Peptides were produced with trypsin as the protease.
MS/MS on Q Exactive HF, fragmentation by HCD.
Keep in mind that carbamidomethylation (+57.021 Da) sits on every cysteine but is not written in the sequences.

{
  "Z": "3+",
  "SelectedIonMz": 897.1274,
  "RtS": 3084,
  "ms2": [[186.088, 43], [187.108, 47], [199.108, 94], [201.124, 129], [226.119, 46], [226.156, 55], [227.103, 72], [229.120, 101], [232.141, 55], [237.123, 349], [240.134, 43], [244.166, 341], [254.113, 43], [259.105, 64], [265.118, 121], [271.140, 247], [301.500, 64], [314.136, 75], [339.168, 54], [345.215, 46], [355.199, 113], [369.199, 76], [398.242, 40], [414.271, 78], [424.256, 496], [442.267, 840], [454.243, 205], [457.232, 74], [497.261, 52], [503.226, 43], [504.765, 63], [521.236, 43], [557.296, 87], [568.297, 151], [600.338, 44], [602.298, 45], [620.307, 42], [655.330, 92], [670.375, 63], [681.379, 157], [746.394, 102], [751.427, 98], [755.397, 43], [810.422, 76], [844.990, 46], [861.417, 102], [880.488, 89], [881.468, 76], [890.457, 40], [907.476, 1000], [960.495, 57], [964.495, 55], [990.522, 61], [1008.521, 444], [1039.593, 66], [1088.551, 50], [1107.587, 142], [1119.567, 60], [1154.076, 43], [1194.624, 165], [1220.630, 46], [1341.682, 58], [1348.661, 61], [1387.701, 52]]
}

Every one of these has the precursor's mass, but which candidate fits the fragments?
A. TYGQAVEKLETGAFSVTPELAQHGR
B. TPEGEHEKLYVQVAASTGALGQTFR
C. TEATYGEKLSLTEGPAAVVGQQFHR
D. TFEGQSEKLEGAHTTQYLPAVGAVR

A: TYGQAVEKLETGAFSVTPELAQHGR. The number of matched b and y ions is 20 for A, 1 for B, 1 for C and 0 for D.

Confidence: confident
Peaks accounted for:
GQ internal	186.088
SV internal	187.108
TP internal	199.108
VT internal	201.124
PE internal	227.103
VE internal	229.120
y2	232.141
a2	237.123
b2	265.118
y3	369.199
y8++	454.243
y4	497.261
b5-H2O	503.226
y9++	504.765
b5	521.236
y5	568.297
b6-H2O	602.298
b6	620.307
y6	681.379
y7	810.422
y8-NH3	890.457
y8	907.476
b9	990.522
y9	1008.521
b21-NH3++	1088.551
y10	1107.587
b10	1119.567
y11	1194.624
b11	1220.630
y12	1341.682
b13	1348.661